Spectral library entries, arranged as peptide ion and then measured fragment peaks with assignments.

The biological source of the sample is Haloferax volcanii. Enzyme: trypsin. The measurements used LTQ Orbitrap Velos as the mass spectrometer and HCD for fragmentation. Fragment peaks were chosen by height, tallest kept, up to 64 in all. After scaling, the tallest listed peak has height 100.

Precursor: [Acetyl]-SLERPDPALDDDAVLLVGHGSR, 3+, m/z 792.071
-----
[110.071,23] "Imm-H"
[175.119,10] "y1"
[195.086,13] "int GH"
[225.125,8] "b2-H2O"
[229.118,7] "int LD"
[231.060,7] "int DD"
[252.108,6] "int GHG"
[306.668,6] "y6++"
[319.174,14] "y3"
[344.150,8]
[346.090,13] "int DDD"
[396.191,6]
[456.230,13] "y4"
[459.172,9] "int LDDD"
[496.224,9] "y5-NH3"
[513.254,61] "y5"
[528.280,20] "b4"
[595.295,8] "y6-NH3"
[612.322,62] "y6"
[725.406,71] "y7"
[740.360,100] "b6"
[821.453,6] "y8-NH3"
[838.493,75] "y8"
[880.462,12]
[886.880,14]
[908.450,76] "b8"
[937.555,22] "y9"
[1021.531,17] "b9"
[1136.542,9]
[1354.636,7]
[1366.616,39] "b12"
[1437.638,21] "b13"
[1442.537,7]
[1508.712,6]
[1509.724,7]
[1536.669,9]
[1537.694,8]
[1538.728,7]
[1568.250,11]
[1851.315,9]
[1924.666,11]
[1951.206,9]
-----
Certainty: almost certain, 99%

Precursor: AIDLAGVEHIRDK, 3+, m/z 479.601
-----
[110.071,10] "Imm-H"
[129.102,11] "y1-H2O"
[130.086,2] "y1-NH3"
[141.102,2]
[147.112,2] "y1"
[157.099,3]
[157.134,100] "a2"
[173.128,2]
[175.119,5]
[183.113,5]
[185.128,16] "b2"
[199.181,3]
[201.123,86] "int ID-CO"
[221.103,2]
[228.134,2] "int AGV"
[229.118,38] "int ID"
[242.150,3] "int LAG"
[267.109,4] "int EH"
[270.145,4]
[290.146,3]
[300.156,16] "b3"
[324.666,2]
[334.695,7] "y5++"
[357.177,10] "int DLAG"
[384.706,2]
[390.211,5] "y6-H2O++"
[399.217,6] "y6++"
[401.211,3] "y3-NH3"
[403.228,4]
[413.211,3]
[418.241,10] "y3"
[423.199,3] "int GVEH"
[448.746,4]
[466.241,2]
[477.263,14] "y8++"
[494.235,3]
[503.780,3] "y9-H2O++"
[512.780,19] "y9++"
[514.300,3] "y4-NH3"
[531.324,14] "y4"
[536.286,3]
[540.292,6]
[569.320,4] "y10++"
[603.309,3]
[607.323,2]
[626.836,5] "y11++"
[651.370,4]
[668.384,28] "y5"
[669.318,7]
[669.407,5]
[732.352,5]
[768.403,3]
[779.418,4] "y6-H2O"
[780.402,3] "y6-NH3"
[797.426,31] "y6"
[807.409,4]
[825.421,9]
[878.448,2]
[896.478,10]
[935.507,3] "y8-H2O"
[936.496,4] "y8-NH3"
[953.517,38] "y8"
[1007.531,4] "y9-NH3"
[1024.555,37] "y9"
-----
Certainty: almost certain, 99%

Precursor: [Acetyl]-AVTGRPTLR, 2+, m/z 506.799
-----
[110.071,41]
[112.087,13] "Imm-R-NH3"
[114.055,7] "b1"
[115.087,11]
[116.071,10]
[120.081,4]
[130.098,4]
[143.118,5]
[157.108,6] "y1-H2O"
[158.093,12] "y1-NH3"
[159.076,5] "int TG"
[171.113,4] "int PT-CO"
[172.108,4]
[173.128,7] "int VT-CO"
[175.119,95] "y1"
[197.103,6]
[199.108,4] "int PT"
[201.124,5] "int VT"
[213.124,28] "b2"
[235.119,5]
[257.148,7]
[271.176,7] "y2-NH3"
[288.205,5] "y2"
[296.160,4] "b3-H2O"
[298.151,13]
[315.178,4] "int TGR"
[350.217,5] "y6++"
[370.730,4]
[397.222,4]
[400.740,7] "y7++"
[442.240,25]
[450.273,4] "y8++"
[459.269,8]
[469.278,15] "y4-NH3"
[477.758,7]
[484.786,17]
[486.304,58] "y4"
[496.261,6]
[497.792,8] "precursor-H2O++"
[499.302,6] "a5"
[513.278,7]
[517.173,5]
[527.294,15] "b5"
[574.295,4]
[625.377,6] "y5-NH3"
[626.365,5]
[638.327,4]
[639.404,5]
[657.404,6]
[682.400,60] "y6-NH3"
[697.397,7] "a7"
[706.419,6]
[725.396,9] "b7"
[739.420,11]
[740.439,15]
[758.450,10]
[765.437,6]
[766.454,9]
[783.448,100] "y7-NH3"
[800.480,6] "y7"
[810.483,30] "a8"
[838.478,7] "b8"
[856.492,10]
[882.516,14] "y8-NH3"
-----
Certainty: almost certain, 99%